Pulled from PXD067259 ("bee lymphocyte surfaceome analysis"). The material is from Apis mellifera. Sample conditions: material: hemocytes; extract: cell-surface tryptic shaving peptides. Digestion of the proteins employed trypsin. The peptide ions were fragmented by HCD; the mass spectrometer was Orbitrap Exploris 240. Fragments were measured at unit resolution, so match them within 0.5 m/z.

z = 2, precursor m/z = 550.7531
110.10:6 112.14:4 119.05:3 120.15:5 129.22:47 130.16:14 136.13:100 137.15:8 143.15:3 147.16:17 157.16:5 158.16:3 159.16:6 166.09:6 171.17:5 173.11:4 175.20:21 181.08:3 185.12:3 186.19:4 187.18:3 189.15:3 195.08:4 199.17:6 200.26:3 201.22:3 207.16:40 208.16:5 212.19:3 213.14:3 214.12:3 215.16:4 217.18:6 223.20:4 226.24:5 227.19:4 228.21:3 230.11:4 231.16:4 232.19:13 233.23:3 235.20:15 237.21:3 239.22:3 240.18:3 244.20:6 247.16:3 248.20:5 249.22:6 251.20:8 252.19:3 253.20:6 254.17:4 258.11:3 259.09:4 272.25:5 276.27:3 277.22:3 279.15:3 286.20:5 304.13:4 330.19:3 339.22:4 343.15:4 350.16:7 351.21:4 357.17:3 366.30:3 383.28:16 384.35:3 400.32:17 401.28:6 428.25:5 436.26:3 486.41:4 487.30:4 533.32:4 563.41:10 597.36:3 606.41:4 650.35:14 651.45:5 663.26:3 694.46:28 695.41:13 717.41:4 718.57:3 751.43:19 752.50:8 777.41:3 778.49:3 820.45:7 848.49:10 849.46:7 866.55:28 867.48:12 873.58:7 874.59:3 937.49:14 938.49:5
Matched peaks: 175.20 -> y1 +R | 400.32 -> y3 +PQ | 563.41 -> y4 +Y | 650.35 -> y5 +S | 751.43 -> y6 +T | 866.55 -> y7 +D | 937.49 -> y8 +A | 235.20 -> b2 +YA | 350.16 -> b3 +D | 157.16 -> y1-H2O | 286.20 -> y2-NH3 | 383.28 -> y3-NH3 | 848.49 -> y7-H2O | 217.18 -> b2-H2O | 207.16 -> a2 | 384.35 -> y3-NH3 isotope | 401.28 -> y3 isotope | 651.45 -> y5 isotope | 752.50 -> y6 isotope | 867.48 -> y7 isotope | 938.49 -> y8 isotope
Candidates: {"YADTSYPQR": 0.99}
PTMs: none
Calculated mass: 1099.4934 Da
Intensity explained: 33%
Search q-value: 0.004
Protein: Heterogeneous nuclear ribonucleoprotein 27C isoform X1 (LOC409961, A0A7M7GR07)
Position in protein: 404-412